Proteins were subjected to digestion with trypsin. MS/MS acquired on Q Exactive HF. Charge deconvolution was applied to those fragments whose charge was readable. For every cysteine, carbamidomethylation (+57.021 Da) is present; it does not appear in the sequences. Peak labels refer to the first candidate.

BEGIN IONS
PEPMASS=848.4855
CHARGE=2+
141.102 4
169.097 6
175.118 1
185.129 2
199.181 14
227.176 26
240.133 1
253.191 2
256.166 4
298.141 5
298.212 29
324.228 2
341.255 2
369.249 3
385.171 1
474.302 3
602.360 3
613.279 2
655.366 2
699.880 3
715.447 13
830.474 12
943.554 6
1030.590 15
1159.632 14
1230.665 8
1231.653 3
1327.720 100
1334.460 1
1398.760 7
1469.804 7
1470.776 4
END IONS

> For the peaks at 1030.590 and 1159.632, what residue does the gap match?
The gap is 129.042, which matches glutamate (E), residue mass 129.043.

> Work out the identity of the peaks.
141.10	int(AP-CO)
169.10	int(AP)
175.12	y1
185.13	int(LA)
199.18	a2
227.18	b2
240.13	int(AAP)
256.17	int(LAA)
298.14	int(PAE)
298.21	b3
341.26	a4
369.25	b4
385.17	int(PAES)
474.30	y4
602.36	y5
613.28	int(PAESLD)
655.37	y12-H2O²⁺
699.88	y13²⁺
715.45	y6
830.47	y7
943.55	y8
1030.59	y9
1159.63	y10
1230.67	y11
1327.72	y12
1398.76	y13
1469.80	y14

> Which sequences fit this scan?
LLAAPAESLDLQSLVR
Certainty: very high

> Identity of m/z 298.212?
At m/z 298.212 the ion is b3, which denotes the first 3 residues (LLA), charge 1+.

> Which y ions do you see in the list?
y1, y4, y5, y6, y7, y8, y9, y10, y11, y12, y13 and y14.

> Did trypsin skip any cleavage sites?
None were missed.

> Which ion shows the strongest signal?
Assignment for m/z 1327.720: y12, i.e. the last 12 residues (PAESLDLQSLVR), charge 1+.